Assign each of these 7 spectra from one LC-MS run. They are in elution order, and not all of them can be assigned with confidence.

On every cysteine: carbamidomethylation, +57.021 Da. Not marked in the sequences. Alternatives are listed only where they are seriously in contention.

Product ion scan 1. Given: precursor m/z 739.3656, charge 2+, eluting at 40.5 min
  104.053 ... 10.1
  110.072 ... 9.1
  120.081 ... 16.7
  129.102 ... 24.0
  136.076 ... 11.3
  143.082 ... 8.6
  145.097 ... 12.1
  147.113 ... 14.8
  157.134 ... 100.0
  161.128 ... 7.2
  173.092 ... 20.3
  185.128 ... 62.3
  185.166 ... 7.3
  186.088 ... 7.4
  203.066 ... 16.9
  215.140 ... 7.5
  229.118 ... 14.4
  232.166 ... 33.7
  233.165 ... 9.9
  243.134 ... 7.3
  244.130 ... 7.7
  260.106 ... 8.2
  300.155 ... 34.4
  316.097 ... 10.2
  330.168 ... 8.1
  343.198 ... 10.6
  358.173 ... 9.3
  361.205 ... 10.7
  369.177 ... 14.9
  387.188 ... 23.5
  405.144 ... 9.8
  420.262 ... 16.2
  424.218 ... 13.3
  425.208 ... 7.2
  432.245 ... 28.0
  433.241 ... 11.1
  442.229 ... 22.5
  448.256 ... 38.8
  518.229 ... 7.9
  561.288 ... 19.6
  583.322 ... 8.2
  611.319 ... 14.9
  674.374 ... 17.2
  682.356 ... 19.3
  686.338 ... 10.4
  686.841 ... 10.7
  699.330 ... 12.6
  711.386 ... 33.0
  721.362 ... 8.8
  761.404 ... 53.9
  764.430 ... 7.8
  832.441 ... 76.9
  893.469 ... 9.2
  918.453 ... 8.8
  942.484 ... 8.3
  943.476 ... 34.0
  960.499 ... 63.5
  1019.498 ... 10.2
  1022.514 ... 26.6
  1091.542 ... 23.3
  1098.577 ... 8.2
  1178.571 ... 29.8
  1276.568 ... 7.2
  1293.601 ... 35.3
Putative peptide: none found

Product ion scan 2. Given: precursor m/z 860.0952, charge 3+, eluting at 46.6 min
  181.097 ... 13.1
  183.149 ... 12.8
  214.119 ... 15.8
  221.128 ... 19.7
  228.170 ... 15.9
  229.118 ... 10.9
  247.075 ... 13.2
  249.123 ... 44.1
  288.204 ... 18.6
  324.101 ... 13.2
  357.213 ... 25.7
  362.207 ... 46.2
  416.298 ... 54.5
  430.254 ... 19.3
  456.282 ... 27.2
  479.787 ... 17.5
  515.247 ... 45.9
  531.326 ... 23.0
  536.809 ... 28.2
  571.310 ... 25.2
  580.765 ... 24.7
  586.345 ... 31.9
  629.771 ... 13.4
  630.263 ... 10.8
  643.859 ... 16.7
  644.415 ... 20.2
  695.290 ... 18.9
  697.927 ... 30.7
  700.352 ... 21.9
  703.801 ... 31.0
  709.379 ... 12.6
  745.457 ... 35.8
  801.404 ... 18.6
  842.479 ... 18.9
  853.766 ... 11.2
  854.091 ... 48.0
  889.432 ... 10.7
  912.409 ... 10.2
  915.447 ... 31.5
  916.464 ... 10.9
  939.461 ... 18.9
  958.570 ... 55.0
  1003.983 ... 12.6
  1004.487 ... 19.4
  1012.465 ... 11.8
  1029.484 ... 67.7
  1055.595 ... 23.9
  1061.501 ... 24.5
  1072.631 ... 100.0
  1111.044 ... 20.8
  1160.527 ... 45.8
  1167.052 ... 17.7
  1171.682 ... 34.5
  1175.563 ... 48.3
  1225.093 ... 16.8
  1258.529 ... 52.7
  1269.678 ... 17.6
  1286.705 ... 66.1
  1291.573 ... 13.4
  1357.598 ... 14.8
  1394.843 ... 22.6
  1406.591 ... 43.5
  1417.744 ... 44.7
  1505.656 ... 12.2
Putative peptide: KVEVDETNNMMDVNVNTLDKLR picked at isotope +1, probability 0.99
Modified residues: none
Intensity explained: 75%
Taxon: Psylliodes chrysocephalus
Residues whose order the peaks leave open: L21-R22
Peak assignments:
  181.097 ... 13.1 = none
  183.149 ... 12.8 = none
  214.119 ... 15.8 = int(VN)
  221.128 ... 19.7 = none
  228.170 ... 15.9 = b2
  229.118 ... 10.9 = int(VE)
  247.075 ... 13.2 = int(MD)
  249.123 ... 44.1 = none
  288.204 ... 18.6 = y2
  324.101 ... 13.2 = none
  357.213 ... 25.7 = b3
  362.207 ... 46.2 = none
  416.298 ... 54.5 = y3
  430.254 ... 19.3 = y7^2
  456.282 ... 27.2 = b4
  479.787 ... 17.5 = y8^2
  515.247 ... 45.9 = b9^2
  531.326 ... 23.0 = y4
  536.809 ... 28.2 = y9^2
  571.310 ... 25.2 = b5
  580.765 ... 24.7 = b10^2
  586.345 ... 31.9 = y10^2
  629.771 ... 13.4 = none
  630.263 ... 10.8 = none
  643.859 ... 16.7 = y11^2
  644.415 ... 20.2 = y5
  695.290 ... 18.9 = b12-NH3^2
  697.927 ... 30.7 = none
  700.352 ... 21.9 = b6
  703.801 ... 31.0 = b12^2
  709.379 ... 12.6 = y12^2
  745.457 ... 35.8 = y6
  801.404 ... 18.6 = b7
  842.479 ... 18.9 = y7-NH3
  853.766 ... 11.2 = p-H2O^3
  854.091 ... 48.0 = p-NH3^3
  889.432 ... 10.7 = none
  912.409 ... 10.2 = none
  915.447 ... 31.5 = b8
  916.464 ... 10.9 = none
  939.461 ... 18.9 = y16^2
  958.570 ... 55.0 = y8
  1003.983 ... 12.6 = y17^2
  1004.487 ... 19.4 = y17^2 isotope
  1012.465 ... 11.8 = b9-NH3
  1029.484 ... 67.7 = b9
  1055.595 ... 23.9 = y9-NH3
  1061.501 ... 24.5 = y18^2
  1072.631 ... 100.0 = none
  1111.044 ... 20.8 = y19^2
  1160.527 ... 45.8 = b10
  1167.052 ... 17.7 = y20-NH3^2
  1171.682 ... 34.5 = y10
  1175.563 ... 48.3 = y20^2
  1225.093 ... 16.8 = y21^2
  1258.529 ... 52.7 = none
  1269.678 ... 17.6 = y11-NH3
  1286.705 ... 66.1 = y11
  1291.573 ... 13.4 = b11
  1357.598 ... 14.8 = none
  1394.843 ... 22.6 = none
  1406.591 ... 43.5 = b12
  1417.744 ... 44.7 = y12
  1505.656 ... 12.2 = b13

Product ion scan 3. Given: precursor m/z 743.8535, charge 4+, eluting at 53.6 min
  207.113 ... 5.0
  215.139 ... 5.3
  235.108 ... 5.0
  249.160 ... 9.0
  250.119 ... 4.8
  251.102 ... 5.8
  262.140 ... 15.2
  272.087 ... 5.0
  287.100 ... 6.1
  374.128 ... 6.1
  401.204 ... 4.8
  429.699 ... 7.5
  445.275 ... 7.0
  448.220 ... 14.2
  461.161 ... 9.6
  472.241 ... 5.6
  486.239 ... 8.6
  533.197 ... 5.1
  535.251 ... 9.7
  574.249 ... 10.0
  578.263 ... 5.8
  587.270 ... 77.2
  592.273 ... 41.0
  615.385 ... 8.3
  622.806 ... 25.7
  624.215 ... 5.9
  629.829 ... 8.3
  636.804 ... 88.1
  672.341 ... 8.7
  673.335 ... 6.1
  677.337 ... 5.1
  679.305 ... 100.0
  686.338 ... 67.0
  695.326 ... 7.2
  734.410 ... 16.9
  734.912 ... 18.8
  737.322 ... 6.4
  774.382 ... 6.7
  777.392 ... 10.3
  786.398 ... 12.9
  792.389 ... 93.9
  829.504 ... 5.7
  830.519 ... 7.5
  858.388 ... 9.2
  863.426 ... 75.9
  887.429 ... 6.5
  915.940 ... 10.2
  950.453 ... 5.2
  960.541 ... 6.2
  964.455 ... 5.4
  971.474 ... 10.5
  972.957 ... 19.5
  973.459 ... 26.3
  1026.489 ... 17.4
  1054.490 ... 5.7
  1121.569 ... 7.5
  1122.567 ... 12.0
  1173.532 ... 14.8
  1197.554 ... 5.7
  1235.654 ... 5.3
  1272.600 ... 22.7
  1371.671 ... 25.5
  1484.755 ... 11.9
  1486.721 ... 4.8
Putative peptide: LYGHSHYISDVVLSSDGNYALSGSWDK picked at isotope +2, probability 0.99
Modified residues: none
Intensity explained: 80%
Taxon: Psylliodes chrysocephalus
Residues whose order the peaks leave open: L1-H6, S9-D10, S15-D16, D26-K27
Peak assignments:
  207.113 ... 5.0 = int(YA-CO)
  215.139 ... 5.3 = none
  235.108 ... 5.0 = int(YA)
  249.160 ... 9.0 = a2
  250.119 ... 4.8 = none
  251.102 ... 5.8 = none
  262.140 ... 15.2 = y2
  272.087 ... 5.0 = none
  287.100 ... 6.1 = int(DGN)
  374.128 ... 6.1 = int(SDGN)
  401.204 ... 4.8 = int(SDVV)
  429.699 ... 7.5 = b7^2
  445.275 ... 7.0 = none
  448.220 ... 14.2 = y3
  461.161 ... 9.6 = none
  472.241 ... 5.6 = none
  486.239 ... 8.6 = b8^2
  533.197 ... 5.1 = none
  535.251 ... 9.7 = y4
  574.249 ... 10.0 = none
  578.263 ... 5.8 = b10-H2O^2
  587.270 ... 77.2 = b10^2
  592.273 ... 41.0 = y5
  615.385 ... 8.3 = none
  622.806 ... 25.7 = none
  624.215 ... 5.9 = none
  629.829 ... 8.3 = none
  636.804 ... 88.1 = b11^2
  672.341 ... 8.7 = none
  673.335 ... 6.1 = none
  677.337 ... 5.1 = b12-H2O^2
  679.305 ... 100.0 = y6
  686.338 ... 67.0 = b12^2
  695.326 ... 7.2 = b6
  734.410 ... 16.9 = none
  734.912 ... 18.8 = none
  737.322 ... 6.4 = none
  774.382 ... 6.7 = y7-H2O
  777.392 ... 10.3 = b14-H2O^2
  786.398 ... 12.9 = b14^2
  792.389 ... 93.9 = y7
  829.504 ... 5.7 = none
  830.519 ... 7.5 = none
  858.388 ... 9.2 = b7
  863.426 ... 75.9 = y8
  887.429 ... 6.5 = b16^2
  915.940 ... 10.2 = b17^2
  950.453 ... 5.2 = none
  960.541 ... 6.2 = none
  964.455 ... 5.4 = none
  971.474 ... 10.5 = b8
  972.957 ... 19.5 = b18^2
  973.459 ... 26.3 = b18^2 isotope
  1026.489 ... 17.4 = y9
  1054.490 ... 5.7 = b19^2
  1121.569 ... 7.5 = none
  1122.567 ... 12.0 = none
  1173.532 ... 14.8 = b10
  1197.554 ... 5.7 = y11
  1235.654 ... 5.3 = none
  1272.600 ... 22.7 = b11
  1371.671 ... 25.5 = b12
  1484.755 ... 11.9 = b13
  1486.721 ... 4.8 = none

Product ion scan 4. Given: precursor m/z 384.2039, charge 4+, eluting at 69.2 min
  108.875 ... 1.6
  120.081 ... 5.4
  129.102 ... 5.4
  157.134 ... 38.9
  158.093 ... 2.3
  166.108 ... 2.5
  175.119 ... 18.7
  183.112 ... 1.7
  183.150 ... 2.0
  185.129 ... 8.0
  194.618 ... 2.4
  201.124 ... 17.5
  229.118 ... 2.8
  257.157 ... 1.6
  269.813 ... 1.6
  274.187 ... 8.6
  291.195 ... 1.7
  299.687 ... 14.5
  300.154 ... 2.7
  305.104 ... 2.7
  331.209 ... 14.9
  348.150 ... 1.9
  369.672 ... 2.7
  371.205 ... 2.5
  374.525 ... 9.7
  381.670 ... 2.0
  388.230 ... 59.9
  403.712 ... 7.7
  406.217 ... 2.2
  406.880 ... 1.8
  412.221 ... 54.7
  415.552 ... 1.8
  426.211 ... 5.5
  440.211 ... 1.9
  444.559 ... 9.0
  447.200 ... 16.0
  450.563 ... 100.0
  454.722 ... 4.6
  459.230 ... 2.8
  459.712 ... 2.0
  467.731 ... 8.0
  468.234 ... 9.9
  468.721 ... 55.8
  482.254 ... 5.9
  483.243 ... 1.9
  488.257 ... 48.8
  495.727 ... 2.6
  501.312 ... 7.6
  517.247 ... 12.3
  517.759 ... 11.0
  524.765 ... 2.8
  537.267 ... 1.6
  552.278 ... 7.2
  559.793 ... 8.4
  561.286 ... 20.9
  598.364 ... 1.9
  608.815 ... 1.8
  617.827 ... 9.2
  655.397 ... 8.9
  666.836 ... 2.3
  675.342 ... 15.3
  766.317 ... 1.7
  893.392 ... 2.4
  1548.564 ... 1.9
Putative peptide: ALDLSVEIGPLGGVR plus a calcium ion in place of two protons (+37.947 Da), site not determined, probability 0.90
Taxon: Psylliodes chrysocephalus
Peak assignments:
  108.875 ... 1.6 = none
  120.081 ... 5.4 = none
  129.102 ... 5.4 = none
  157.134 ... 38.9 = a2
  158.093 ... 2.3 = y1-NH3
  166.108 ... 2.5 = y3^2
  175.119 ... 18.7 = y1
  183.112 ... 1.7 = int(LS-H2O)
  183.150 ... 2.0 = none
  185.129 ... 8.0 = b2
  194.618 ... 2.4 = y4^2
  201.124 ... 17.5 = int(LS)
  229.118 ... 2.8 = int(LD)
  257.157 ... 1.6 = none
  269.813 ... 1.6 = none
  274.187 ... 8.6 = y2
  291.195 ... 1.7 = none
  299.687 ... 14.5 = y6^2
  300.154 ... 2.7 = b3
  305.104 ... 2.7 = none
  331.209 ... 14.9 = y3
  348.150 ... 1.9 = none
  369.672 ... 2.7 = none
  371.205 ... 2.5 = y4-NH3
  374.525 ... 9.7 = none
  381.670 ... 2.0 = none
  388.230 ... 59.9 = y4
  403.712 ... 7.7 = none
  406.217 ... 2.2 = none
  406.880 ... 1.8 = none
  412.221 ... 54.7 = none
  415.552 ... 1.8 = none
  426.211 ... 5.5 = none
  440.211 ... 1.9 = none
  444.559 ... 9.0 = none
  447.200 ... 16.0 = none
  450.563 ... 100.0 = none
  454.722 ... 4.6 = none
  459.230 ... 2.8 = y9-H2O^2
  459.712 ... 2.0 = none
  467.731 ... 8.0 = none
  468.234 ... 9.9 = y9^2
  468.721 ... 55.8 = none
  482.254 ... 5.9 = none
  483.243 ... 1.9 = none
  488.257 ... 48.8 = none
  495.727 ... 2.6 = none
  501.312 ... 7.6 = y5
  517.247 ... 12.3 = none
  517.759 ... 11.0 = none
  524.765 ... 2.8 = none
  537.267 ... 1.6 = none
  552.278 ... 7.2 = y11-H2O^2
  559.793 ... 8.4 = none
  561.286 ... 20.9 = y11^2
  598.364 ... 1.9 = y6
  608.815 ... 1.8 = y12-H2O^2
  617.827 ... 9.2 = y12^2
  655.397 ... 8.9 = none
  666.836 ... 2.3 = none
  675.342 ... 15.3 = y13^2
  766.317 ... 1.7 = none
  893.392 ... 2.4 = none
  1548.564 ... 1.9 = none

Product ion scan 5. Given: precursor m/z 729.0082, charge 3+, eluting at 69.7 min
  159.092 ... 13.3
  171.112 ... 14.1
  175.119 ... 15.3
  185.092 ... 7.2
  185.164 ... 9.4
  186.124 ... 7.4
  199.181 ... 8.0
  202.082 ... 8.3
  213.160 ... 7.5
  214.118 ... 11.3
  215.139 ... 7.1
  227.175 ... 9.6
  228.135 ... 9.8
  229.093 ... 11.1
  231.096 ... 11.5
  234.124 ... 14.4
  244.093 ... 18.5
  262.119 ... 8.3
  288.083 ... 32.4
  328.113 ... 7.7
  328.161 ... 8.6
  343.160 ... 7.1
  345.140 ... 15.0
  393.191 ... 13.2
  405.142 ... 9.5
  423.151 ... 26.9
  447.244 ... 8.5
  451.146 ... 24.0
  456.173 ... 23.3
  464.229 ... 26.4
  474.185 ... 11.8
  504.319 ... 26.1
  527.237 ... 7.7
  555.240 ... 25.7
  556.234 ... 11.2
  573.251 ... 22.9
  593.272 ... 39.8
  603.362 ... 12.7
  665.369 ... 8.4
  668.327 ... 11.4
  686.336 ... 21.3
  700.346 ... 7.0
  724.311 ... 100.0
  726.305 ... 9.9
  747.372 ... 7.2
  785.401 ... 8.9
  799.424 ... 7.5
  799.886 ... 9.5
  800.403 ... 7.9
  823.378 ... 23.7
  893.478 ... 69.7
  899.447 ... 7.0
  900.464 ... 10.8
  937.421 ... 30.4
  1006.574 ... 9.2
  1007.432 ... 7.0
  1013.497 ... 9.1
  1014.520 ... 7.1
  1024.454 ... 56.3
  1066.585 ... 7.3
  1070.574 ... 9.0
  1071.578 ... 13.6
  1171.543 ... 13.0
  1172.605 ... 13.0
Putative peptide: ETDQVIVNNFSNVMEASMR picked at isotope +1, probability 0.99
Modified residues: none
Intensity explained: 59%
Taxon: Psylliodes chrysocephalus
Residues whose order the peaks leave open: E1-T2, D3-Q4, S17-M18
Peak assignments:
  159.092 ... 13.3 = none
  171.112 ... 14.1 = none
  175.119 ... 15.3 = y1
  185.092 ... 7.2 = none
  185.164 ... 9.4 = int(VI-CO)
  186.124 ... 7.4 = int(VN-CO)
  199.181 ... 8.0 = none
  202.082 ... 8.3 = int(SN)
  213.160 ... 7.5 = int(VI)
  214.118 ... 11.3 = int(VN)
  215.139 ... 7.1 = none
  227.175 ... 9.6 = none
  228.135 ... 9.8 = int(QV)
  229.093 ... 11.1 = int(NN)
  231.096 ... 11.5 = b2
  234.124 ... 14.4 = int(NF-CO)
  244.093 ... 18.5 = int(DQ)
  262.119 ... 8.3 = int(NF)
  288.083 ... 32.4 = none
  328.113 ... 7.7 = b3-H2O
  328.161 ... 8.6 = int(VNN)
  343.160 ... 7.1 = int(DQV)
  345.140 ... 15.0 = int(TDQ)
  393.191 ... 13.2 = y3
  405.142 ... 9.5 = none
  423.151 ... 26.9 = none
  447.244 ... 8.5 = none
  451.146 ... 24.0 = none
  456.173 ... 23.3 = b4-H2O
  464.229 ... 26.4 = y4
  474.185 ... 11.8 = b4
  504.319 ... 26.1 = none
  527.237 ... 7.7 = none
  555.240 ... 25.7 = b5-H2O
  556.234 ... 11.2 = none
  573.251 ... 22.9 = b5
  593.272 ... 39.8 = y5
  603.362 ... 12.7 = none
  665.369 ... 8.4 = none
  668.327 ... 11.4 = b6-H2O
  686.336 ... 21.3 = b6
  700.346 ... 7.0 = none
  724.311 ... 100.0 = y6
  726.305 ... 9.9 = none
  747.372 ... 7.2 = none
  785.401 ... 8.9 = b7
  799.424 ... 7.5 = none
  799.886 ... 9.5 = none
  800.403 ... 7.9 = none
  823.378 ... 23.7 = y7
  893.478 ... 69.7 = none
  899.447 ... 7.0 = b8
  900.464 ... 10.8 = none
  937.421 ... 30.4 = y8
  1006.574 ... 9.2 = none
  1007.432 ... 7.0 = y9-NH3
  1013.497 ... 9.1 = b9
  1014.520 ... 7.1 = none
  1024.454 ... 56.3 = y9
  1066.585 ... 7.3 = none
  1070.574 ... 9.0 = none
  1071.578 ... 13.6 = none
  1171.543 ... 13.0 = none
  1172.605 ... 13.0 = none

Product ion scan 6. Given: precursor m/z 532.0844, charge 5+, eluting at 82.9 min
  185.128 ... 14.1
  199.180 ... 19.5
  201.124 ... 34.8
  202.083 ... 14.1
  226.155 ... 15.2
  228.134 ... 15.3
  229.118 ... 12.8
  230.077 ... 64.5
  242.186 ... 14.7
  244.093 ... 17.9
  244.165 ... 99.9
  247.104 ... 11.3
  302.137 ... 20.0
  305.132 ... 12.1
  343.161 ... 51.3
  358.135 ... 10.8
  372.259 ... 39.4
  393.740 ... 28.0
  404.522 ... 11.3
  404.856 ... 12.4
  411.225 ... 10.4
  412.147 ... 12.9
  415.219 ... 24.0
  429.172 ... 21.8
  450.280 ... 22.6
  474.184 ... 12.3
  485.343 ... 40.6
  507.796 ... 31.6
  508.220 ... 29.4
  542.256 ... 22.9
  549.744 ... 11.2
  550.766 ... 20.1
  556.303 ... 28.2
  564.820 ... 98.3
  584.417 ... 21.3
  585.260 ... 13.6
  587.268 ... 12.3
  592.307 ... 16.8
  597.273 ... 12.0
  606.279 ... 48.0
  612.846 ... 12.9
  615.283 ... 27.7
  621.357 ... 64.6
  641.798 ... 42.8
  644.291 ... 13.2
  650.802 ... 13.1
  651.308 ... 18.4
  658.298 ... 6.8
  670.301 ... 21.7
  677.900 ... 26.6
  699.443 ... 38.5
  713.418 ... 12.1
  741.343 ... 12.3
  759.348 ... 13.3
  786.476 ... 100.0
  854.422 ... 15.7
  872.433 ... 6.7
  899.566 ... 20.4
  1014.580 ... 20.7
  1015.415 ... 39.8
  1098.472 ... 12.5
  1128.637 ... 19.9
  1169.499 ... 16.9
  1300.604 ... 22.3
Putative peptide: GGDQAIDKDDLTALLNDLSDVLKPK picked at isotope +2, probability 0.99
Modified residues: none
Intensity explained: 80%
Taxon: Psylliodes chrysocephalus
Residues whose order the peaks leave open: G1-D3, D7-D10, L11-T12, P24-K25
Peak assignments:
  185.128 ... 14.1 = int(AI)
  199.180 ... 19.5 = none
  201.124 ... 34.8 = int(LS)
  202.083 ... 14.1 = a3
  226.155 ... 15.2 = y2-H2O
  228.134 ... 15.3 = int(LN)
  229.118 ... 12.8 = int(ID)
  230.077 ... 64.5 = b3
  242.186 ... 14.7 = int(LK)
  244.093 ... 17.9 = int(DQ)
  244.165 ... 99.9 = y2
  247.104 ... 11.3 = none
  302.137 ... 20.0 = int(SDV)
  305.132 ... 12.1 = none
  343.161 ... 51.3 = int(LND)
  358.135 ... 10.8 = b4
  372.259 ... 39.4 = y3
  393.740 ... 28.0 = y7^2
  404.522 ... 11.3 = none
  404.856 ... 12.4 = none
  411.225 ... 10.4 = none
  412.147 ... 12.9 = b5-NH3
  415.219 ... 24.0 = int(LSDV)
  429.172 ... 21.8 = b5
  450.280 ... 22.6 = y8^2
  474.184 ... 12.3 = int(DKDD)
  485.343 ... 40.6 = y4
  507.796 ... 31.6 = y9^2
  508.220 ... 29.4 = b10^2
  542.256 ... 22.9 = b6
  549.744 ... 11.2 = none
  550.766 ... 20.1 = none
  556.303 ... 28.2 = y10-NH3^2
  564.820 ... 98.3 = y10^2
  584.417 ... 21.3 = y5
  585.260 ... 13.6 = none
  587.268 ... 12.3 = none
  592.307 ... 16.8 = none
  597.273 ... 12.0 = none
  606.279 ... 48.0 = b12-H2O^2
  612.846 ... 12.9 = y11-NH3^2
  615.283 ... 27.7 = b12^2
  621.357 ... 64.6 = y11^2
  641.798 ... 42.8 = b13-H2O^2
  644.291 ... 13.2 = none
  650.802 ... 13.1 = b13^2
  651.308 ... 18.4 = b13^2 isotope
  658.298 ... 6.8 = none
  670.301 ... 21.7 = none
  677.900 ... 26.6 = y12^2
  699.443 ... 38.5 = y6
  713.418 ... 12.1 = y13^2
  741.343 ... 12.3 = none
  759.348 ... 13.3 = none
  786.476 ... 100.0 = y7
  854.422 ... 15.7 = none
  872.433 ... 6.7 = none
  899.566 ... 20.4 = y8
  1014.580 ... 20.7 = y9
  1015.415 ... 39.8 = none
  1098.472 ... 12.5 = none
  1128.637 ... 19.9 = y10
  1169.499 ... 16.9 = none
  1300.604 ... 22.3 = b13

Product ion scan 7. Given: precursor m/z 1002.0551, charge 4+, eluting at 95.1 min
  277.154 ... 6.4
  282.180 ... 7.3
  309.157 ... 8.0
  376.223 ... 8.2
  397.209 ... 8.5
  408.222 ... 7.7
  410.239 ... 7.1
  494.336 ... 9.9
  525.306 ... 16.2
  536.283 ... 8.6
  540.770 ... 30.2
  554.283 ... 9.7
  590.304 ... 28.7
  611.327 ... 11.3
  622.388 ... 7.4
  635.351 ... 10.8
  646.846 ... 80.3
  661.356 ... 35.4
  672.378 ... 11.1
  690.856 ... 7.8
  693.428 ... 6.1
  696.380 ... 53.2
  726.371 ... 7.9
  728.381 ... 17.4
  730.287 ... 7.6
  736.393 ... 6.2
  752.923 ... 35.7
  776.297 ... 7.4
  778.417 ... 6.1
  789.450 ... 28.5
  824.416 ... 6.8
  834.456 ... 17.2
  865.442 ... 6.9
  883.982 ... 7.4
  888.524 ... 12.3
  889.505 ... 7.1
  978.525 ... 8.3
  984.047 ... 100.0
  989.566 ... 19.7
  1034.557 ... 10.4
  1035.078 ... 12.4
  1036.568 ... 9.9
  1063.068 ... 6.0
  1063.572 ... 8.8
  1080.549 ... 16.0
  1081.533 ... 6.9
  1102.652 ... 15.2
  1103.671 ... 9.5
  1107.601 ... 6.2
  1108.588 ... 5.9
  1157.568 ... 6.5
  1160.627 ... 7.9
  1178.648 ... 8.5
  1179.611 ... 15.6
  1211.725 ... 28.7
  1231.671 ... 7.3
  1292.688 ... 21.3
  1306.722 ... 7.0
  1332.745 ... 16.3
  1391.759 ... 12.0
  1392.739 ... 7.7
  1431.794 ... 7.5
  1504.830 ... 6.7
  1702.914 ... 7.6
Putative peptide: IVPALQAEDVANAVLYVLGTPPNVQVTELTVKPLGEFV picked at isotope +1, probability 0.85
Modified residues: none
Intensity explained: 44%
Taxon: Psylliodes chrysocephalus
Residues whose order the peaks leave open: I1-L5, E8-V10, N12-A13, Y16-L18, P21-Q25, P33-V38
Peak assignments:
  277.154 ... 6.4 = none
  282.180 ... 7.3 = int(PAL)
  309.157 ... 8.0 = int(PPN)
  376.223 ... 8.2 = int(VLY)
  397.209 ... 8.5 = int(PLGE)
  408.222 ... 7.7 = int(PPNV)
  410.239 ... 7.1 = int(PALQ)
  494.336 ... 9.9 = b5
  525.306 ... 16.2 = none
  536.283 ... 8.6 = int(PPNVQ)
  540.770 ... 30.2 = none
  554.283 ... 9.7 = none
  590.304 ... 28.7 = none
  611.327 ... 11.3 = none
  622.388 ... 7.4 = b6
  635.351 ... 10.8 = int(PPNVQV)
  646.846 ... 80.3 = none
  661.356 ... 35.4 = y6
  672.378 ... 11.1 = none
  690.856 ... 7.8 = none
  693.428 ... 6.1 = b7
  696.380 ... 53.2 = none
  726.371 ... 7.9 = none
  728.381 ... 17.4 = none
  730.287 ... 7.6 = none
  736.393 ... 6.2 = none
  752.923 ... 35.7 = none
  776.297 ... 7.4 = none
  778.417 ... 6.1 = none
  789.450 ... 28.5 = y7
  824.416 ... 6.8 = none
  834.456 ... 17.2 = none
  865.442 ... 6.9 = none
  883.982 ... 7.4 = none
  888.524 ... 12.3 = y8
  889.505 ... 7.1 = none
  978.525 ... 8.3 = none
  984.047 ... 100.0 = y18^2
  989.566 ... 19.7 = y9
  1034.557 ... 10.4 = y19^2
  1035.078 ... 12.4 = none
  1036.568 ... 9.9 = b10
  1063.068 ... 6.0 = y20^2
  1063.572 ... 8.8 = y20^2 isotope
  1080.549 ... 16.0 = none
  1081.533 ... 6.9 = none
  1102.652 ... 15.2 = y10
  1103.671 ... 9.5 = none
  1107.601 ... 6.2 = b11
  1108.588 ... 5.9 = none
  1157.568 ... 6.5 = none
  1160.627 ... 7.9 = y22-NH3^2
  1178.648 ... 8.5 = none
  1179.611 ... 15.6 = none
  1211.725 ... 28.7 = none
  1231.671 ... 7.3 = y11
  1292.688 ... 21.3 = b13
  1306.722 ... 7.0 = none
  1332.745 ... 16.3 = y12
  1391.759 ... 12.0 = b14
  1392.739 ... 7.7 = none
  1431.794 ... 7.5 = y13
  1504.830 ... 6.7 = b15
  1702.914 ... 7.6 = none

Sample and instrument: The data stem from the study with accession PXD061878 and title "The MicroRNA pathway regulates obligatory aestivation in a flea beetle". The analysed material came from Psylliodes chrysocephalus. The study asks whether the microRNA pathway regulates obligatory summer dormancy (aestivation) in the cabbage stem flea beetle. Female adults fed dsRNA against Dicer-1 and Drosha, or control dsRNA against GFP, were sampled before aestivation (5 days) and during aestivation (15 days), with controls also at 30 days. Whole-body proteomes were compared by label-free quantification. The sample: material: whole body, adult females (pool of 4). Protease: trypsin. Precursors were fragmented using HCD; instrument: Q Exactive.